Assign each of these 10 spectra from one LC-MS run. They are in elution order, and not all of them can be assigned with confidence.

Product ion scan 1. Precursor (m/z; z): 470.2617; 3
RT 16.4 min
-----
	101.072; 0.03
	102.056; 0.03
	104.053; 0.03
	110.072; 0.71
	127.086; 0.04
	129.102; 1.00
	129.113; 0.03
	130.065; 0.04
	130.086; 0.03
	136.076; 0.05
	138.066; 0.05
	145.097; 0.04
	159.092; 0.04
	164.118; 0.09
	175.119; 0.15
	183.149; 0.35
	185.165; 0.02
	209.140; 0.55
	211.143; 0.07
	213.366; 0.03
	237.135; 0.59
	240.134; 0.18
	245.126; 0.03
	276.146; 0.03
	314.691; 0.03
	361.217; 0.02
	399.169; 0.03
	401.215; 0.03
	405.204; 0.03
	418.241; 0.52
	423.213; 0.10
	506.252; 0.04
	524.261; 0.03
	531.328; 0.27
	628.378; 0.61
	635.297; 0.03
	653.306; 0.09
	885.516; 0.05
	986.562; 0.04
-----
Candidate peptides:
- HVWTEKPIGVSR | confident, 99%
Modifications: none
Cleavages seen: 9 of 11
Assignments: imm E 102.056, imm H 110.072, imm R 129.113, imm W 159.092, y1 175.119, int(PI-CO) 183.149, a2 209.140, int(PI) 211.143, b2 237.135, y2-NH3 245.126, y6(2+) 314.691, y3 361.217, y4-NH3 401.215, b3-H2O 405.204, y4 418.241, b3 423.213, b4-H2O 506.252, b4 524.261, y5 531.328, y6 628.378, b5-H2O 635.297, b5 653.306, y8 885.516, y9 986.562

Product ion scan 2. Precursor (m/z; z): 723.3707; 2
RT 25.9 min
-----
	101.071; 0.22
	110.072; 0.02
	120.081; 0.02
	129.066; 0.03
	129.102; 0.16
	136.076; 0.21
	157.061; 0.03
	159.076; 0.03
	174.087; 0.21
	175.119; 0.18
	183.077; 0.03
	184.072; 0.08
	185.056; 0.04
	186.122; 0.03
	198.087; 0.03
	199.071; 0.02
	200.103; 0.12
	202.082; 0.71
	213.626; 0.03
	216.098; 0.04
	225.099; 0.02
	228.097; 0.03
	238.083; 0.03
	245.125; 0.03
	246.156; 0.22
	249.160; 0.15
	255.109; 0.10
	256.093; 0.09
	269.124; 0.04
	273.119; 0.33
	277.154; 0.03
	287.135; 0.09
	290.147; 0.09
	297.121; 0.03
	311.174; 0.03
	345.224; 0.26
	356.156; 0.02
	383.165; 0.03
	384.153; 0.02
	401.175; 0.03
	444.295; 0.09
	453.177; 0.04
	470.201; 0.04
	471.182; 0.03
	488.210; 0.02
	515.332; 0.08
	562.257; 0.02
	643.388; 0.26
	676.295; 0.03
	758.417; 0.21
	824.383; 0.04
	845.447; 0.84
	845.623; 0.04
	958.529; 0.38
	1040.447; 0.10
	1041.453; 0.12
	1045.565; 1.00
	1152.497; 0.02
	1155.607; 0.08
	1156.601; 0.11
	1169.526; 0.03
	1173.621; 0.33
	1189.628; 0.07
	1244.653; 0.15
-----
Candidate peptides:
- NSAQSLSDQAVVAR | confident, 99%
Modifications: none
Cleavages seen: 12 of 13
Assignments: imm Q 101.071, int(SA) 159.076, a2 174.087, y1 175.119, b2-H2O 184.072, b2-NH3 185.056, int(QS-H2O) 198.087, int(AQ) 200.103, b2 202.082, int(QS) 216.098, a3 245.125, y2 246.156, b3-H2O 255.109, b3-NH3 256.093, int(SAQ-H2O) 269.124, b3 273.119, int(SAQ) 287.135, y3 345.224, b4-H2O 383.165, b4-NH3 384.153, b4 401.175, y4 444.295, b5-H2O 470.201, b5-NH3 471.182, b5 488.210, y5 515.332, y6 643.388, y7 758.417, y8 845.447, y9 958.529, y10 1045.565, y11-H2O 1155.607, y11-NH3 1156.601, y11 1173.621, y12 1244.653

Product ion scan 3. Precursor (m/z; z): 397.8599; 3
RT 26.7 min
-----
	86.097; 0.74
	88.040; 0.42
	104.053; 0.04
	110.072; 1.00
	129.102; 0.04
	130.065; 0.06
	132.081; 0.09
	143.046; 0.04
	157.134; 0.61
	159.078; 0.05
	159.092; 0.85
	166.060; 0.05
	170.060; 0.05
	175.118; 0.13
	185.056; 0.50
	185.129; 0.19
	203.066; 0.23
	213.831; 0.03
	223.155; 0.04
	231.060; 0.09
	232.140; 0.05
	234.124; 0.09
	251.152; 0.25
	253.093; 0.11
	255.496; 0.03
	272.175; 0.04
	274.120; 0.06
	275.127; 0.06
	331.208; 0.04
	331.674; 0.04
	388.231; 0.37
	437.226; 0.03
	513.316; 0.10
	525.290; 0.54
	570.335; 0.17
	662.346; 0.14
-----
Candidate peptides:
- DDWLHHGVGR | confident, 99%
Modifications: none
Cleavages seen: 7 of 9
Assignments: imm L/I 86.097, a1 88.040, imm H 110.072, imm W 159.092, y1 175.118, a2 203.066, int(LH-CO) 223.155, b2 231.060, y2 232.140, int(LH) 251.152, int(HH) 275.127, y3 331.208, y6(2+) 331.674, y4 388.231, int(WLH) 437.226, y5 525.290, y6 662.346

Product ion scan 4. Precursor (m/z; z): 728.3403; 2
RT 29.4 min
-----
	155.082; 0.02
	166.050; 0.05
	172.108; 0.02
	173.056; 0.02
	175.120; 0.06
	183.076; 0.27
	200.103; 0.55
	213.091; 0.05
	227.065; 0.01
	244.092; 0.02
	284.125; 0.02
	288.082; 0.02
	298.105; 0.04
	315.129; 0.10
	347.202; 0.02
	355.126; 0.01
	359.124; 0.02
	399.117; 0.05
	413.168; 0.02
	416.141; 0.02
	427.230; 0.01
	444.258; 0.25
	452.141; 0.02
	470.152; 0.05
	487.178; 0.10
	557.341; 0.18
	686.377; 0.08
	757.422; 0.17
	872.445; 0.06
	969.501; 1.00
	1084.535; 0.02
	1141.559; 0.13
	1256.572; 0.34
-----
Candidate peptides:
- AQDGDPDAELPTAR | confident, 99%
Modifications: none
Cleavages seen: 11 of 13
Assignments: a2 172.108, int(DG) 173.056, y1 175.120, b2-NH3 183.076, b2 200.103, int(QD) 244.092, int(PDA) 284.125, int(DGD) 288.082, b3-NH3 298.105, b3 315.129, y3 347.202, b4-NH3 355.126, int(PDAE) 413.168, int(QDGD) 416.141, y4-NH3 427.230, y4 444.258, b5-NH3 470.152, b5 487.178, y5 557.341, y6 686.377, y7 757.422, y8 872.445, y9 969.501, y10 1084.535, y11 1141.559, y12 1256.572

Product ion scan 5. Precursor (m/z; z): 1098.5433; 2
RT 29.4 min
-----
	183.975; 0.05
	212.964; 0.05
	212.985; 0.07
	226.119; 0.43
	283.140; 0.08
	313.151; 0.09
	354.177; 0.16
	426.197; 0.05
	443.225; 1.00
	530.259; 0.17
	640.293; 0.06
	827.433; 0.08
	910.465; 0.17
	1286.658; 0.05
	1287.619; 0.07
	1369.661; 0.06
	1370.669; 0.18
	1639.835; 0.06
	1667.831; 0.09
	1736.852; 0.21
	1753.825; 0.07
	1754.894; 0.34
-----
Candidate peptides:
- AAKPQSPTEPSSTSPSLSPQGAA | possible, 60%
Assignments: int(PQ) 226.119, int(PQG) 283.140, int(PQS) 313.151, int(PQGA) 354.177, y5-NH3 426.197, y5 443.225, y6 530.259, int(PQSPTE) 640.293, y9 827.433, b9 910.465, b14 1369.661, b18-NH3 1736.852

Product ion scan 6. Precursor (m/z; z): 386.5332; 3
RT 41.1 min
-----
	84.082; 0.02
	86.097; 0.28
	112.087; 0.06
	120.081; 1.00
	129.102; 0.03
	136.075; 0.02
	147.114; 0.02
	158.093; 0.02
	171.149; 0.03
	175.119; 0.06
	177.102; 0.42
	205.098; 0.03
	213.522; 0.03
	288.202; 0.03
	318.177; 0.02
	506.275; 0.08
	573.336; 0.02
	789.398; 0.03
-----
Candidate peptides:
- GFFGSRPFSR | probable, 90%
Modifications: none
Cleavages seen: 3 of 9
Assignments: imm R-NH3 112.087, imm F 120.081, y1-NH3 158.093, y1 175.119, a2 177.102, b2 205.098, y4 506.275, y7-NH3 789.398

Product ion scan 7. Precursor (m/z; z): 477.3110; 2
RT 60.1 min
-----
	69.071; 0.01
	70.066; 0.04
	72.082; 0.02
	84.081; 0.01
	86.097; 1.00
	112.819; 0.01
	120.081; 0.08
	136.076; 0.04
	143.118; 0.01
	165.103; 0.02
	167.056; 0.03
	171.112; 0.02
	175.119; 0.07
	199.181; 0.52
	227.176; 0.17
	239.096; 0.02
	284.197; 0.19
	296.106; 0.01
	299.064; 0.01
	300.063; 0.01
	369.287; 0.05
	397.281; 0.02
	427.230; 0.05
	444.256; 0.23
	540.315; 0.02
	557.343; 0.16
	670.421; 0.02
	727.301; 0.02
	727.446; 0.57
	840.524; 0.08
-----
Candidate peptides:
- ILGILPATR | confident, 99%
Modifications: none
Cleavages seen: 6 of 8
Assignments: imm P 70.066, imm L/I 86.097, int(LG-CO) 143.118, int(LG) 171.112, y1 175.119, a2 199.181, b2 227.176, b3 284.197, a4 369.287, b4 397.281, y4-NH3 427.230, y4 444.256, y5-NH3 540.315, y5 557.343, y6 670.421, y7 727.446, y8 840.524

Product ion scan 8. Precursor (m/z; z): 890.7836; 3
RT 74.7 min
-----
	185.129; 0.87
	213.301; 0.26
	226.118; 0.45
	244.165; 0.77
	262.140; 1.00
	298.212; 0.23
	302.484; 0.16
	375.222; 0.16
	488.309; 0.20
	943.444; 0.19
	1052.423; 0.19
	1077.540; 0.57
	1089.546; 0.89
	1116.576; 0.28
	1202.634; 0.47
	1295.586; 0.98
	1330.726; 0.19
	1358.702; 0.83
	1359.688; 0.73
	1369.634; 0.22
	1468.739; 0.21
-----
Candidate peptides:
- ALIEQAHNEAYEVISENRDILDK | probable, 90%
Modifications: none
Cleavages seen: 9 of 22
Assignments: b2 185.129, y2 262.140, b3 298.212, y3 375.222, y4 488.309, b10 1077.540, y9 1089.546, y10 1202.634, b12 1369.634

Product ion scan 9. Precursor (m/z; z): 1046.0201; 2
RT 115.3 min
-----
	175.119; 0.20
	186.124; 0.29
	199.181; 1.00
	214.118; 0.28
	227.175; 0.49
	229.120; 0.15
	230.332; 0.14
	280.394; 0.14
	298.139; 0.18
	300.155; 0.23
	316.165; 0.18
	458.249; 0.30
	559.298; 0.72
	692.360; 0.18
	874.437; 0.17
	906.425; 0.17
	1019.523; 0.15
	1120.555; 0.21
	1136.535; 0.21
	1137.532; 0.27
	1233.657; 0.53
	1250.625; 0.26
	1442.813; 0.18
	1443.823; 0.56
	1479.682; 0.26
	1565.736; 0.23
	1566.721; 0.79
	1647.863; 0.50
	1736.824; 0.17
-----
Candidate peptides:
- LLEGLSNDLDFSLDTPWR | probable, 90%
Modifications: none
Cleavages seen: 6 of 17
Assignments: y1 175.119, a2 199.181, b2 227.175, int(LEG) 300.155, y3 458.249, y4 559.298, y7 874.437, y9 1136.535, y9 iso1 1137.532

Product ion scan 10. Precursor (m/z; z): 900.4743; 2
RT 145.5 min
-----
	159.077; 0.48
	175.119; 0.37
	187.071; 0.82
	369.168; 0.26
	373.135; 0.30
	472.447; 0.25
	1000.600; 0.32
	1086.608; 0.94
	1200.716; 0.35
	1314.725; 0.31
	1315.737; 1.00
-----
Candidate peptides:
- DAEGLDLSQLLDLIER | probable, 90%
Modifications: none
Cleavages seen: 5 of 15
Assignments: a2 159.077, y1 175.119, b2 187.071, b4 373.135, y9 1086.608, y11 1314.725

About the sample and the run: The biological material was derived from Microbacterium sp. Conditions of this sample: strain: HG3. Digestion enzyme: trypsin. The instrument was Q Exactive HF.